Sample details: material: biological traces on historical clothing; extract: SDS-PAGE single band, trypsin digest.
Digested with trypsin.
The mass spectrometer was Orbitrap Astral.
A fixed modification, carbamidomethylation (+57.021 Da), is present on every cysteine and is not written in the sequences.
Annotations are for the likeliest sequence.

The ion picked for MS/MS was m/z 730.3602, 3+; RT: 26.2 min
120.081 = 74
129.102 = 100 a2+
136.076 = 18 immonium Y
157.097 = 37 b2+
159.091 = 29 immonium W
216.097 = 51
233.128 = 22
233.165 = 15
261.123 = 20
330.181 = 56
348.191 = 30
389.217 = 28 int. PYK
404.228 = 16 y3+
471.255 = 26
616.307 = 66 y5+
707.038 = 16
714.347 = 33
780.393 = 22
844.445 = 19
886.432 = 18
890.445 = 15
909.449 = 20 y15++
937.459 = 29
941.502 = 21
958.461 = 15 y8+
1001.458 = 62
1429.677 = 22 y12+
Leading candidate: GVSQPYKPSTWDQVPDWAK, probability 90%
Chemical formula: C101H145N25O30; Theoretical neutral mass: 2188.0589 Da; Mass error: -0.1 ppm; Explained intensity: 40%; Bonds covered: 6 of 18